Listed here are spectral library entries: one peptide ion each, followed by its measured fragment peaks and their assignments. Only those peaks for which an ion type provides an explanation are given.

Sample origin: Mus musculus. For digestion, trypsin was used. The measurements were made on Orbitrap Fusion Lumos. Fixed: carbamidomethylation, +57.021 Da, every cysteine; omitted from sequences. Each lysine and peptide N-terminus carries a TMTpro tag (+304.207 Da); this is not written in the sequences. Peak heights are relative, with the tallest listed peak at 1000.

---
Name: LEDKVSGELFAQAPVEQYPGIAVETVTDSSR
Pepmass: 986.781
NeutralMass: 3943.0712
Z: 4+
masses: [101.071, 120.081, 136.076, 155.082, 169.134, 175.120, 197.130, 200.105, 240.099, 258.110, 268.167, 326.173, 339.204, 349.185, 454.232, 519.348, 547.840, 565.262, 597.377, 640.893, 662.368, 664.330, 669.403, 733.924, 765.372, 790.468, 864.001, 894.420, 899.520, 963.550, 993.489, 999.069, 1064.526, 1177.615, 1234.636, 1313.688, 1331.686, 1494.759]
heights: [92, 179, 275, 210, 307, 77, 274, 67, 82, 73, 184, 202, 148, 284, 250, 61, 135, 117, 270, 158, 141, 80, 99, 905, 215, 1000, 587, 251, 667, 642, 263, 495, 374, 57, 124, 61, 932, 61]
ann: ["immonium Q", "immonium F", "immonium Y", "int PG", "int PV-CO", "y1", "int PV", "int AQ", "int EQ-H2O", "int EQ", "int APV", "int PVE", "int PGIA", "y3", "int PVEQ", "a2", "b4++", "y5", "b5++", "b6++", "b3", "y6", "b7++", "b8++", "y7", "b9++", "b10++", "y8", "b11++", "b12++", "y9", "b13++", "y10", "y11", "y12", "y13-H2O", "y13", "y14"]
Certainty: 0.99